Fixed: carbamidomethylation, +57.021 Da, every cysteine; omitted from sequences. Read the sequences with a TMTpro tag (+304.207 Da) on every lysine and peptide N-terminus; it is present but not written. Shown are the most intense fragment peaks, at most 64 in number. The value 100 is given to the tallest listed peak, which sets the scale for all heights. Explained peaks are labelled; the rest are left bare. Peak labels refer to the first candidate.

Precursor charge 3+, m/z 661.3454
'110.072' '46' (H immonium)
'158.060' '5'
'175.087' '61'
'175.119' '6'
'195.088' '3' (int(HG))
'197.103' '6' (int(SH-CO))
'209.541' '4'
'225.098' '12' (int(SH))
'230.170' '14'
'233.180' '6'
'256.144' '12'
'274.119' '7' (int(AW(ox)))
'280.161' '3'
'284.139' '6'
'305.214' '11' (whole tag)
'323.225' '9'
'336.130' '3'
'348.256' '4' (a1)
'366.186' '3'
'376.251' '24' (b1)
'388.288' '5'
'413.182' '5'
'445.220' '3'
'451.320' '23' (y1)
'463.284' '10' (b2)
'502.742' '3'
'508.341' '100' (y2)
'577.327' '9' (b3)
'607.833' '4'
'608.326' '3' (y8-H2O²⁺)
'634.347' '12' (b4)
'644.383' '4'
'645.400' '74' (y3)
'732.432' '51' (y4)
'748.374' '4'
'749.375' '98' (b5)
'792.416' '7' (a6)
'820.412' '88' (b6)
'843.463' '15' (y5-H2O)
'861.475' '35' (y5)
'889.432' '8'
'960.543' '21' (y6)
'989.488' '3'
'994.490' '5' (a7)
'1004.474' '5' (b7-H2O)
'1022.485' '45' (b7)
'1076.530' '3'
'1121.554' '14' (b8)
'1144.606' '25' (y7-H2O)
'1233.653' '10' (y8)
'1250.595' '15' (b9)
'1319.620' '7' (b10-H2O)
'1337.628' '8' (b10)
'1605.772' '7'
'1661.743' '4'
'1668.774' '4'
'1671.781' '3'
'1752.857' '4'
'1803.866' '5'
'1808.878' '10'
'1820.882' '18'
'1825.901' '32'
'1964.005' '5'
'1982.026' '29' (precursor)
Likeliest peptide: ASNGDAW(ox)VESHGK - 90%
Elemental formula: C73[13C]14H134N20[15N]4O28
Theoretical neutral mass: 1981.0150 Da
Measured neutral mass: 1981.014 Da
Order not shown by the fragments: none

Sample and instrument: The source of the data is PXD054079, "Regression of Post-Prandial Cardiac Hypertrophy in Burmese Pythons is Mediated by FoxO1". Sample: Python bivittatus. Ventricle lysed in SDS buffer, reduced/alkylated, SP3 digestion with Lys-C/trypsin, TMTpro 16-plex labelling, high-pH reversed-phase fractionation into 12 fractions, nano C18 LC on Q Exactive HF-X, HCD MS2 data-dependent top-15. Sample conditions: material: heart ventricle tissue; mixed: pooled feeding timepoints (TMT multiplex). Protease: trypsin. Instrument | Q Exactive HF-X. These are deconvoluted peaks, so an ion of higher charge, the precursor included, can appear at its 1+ m/z.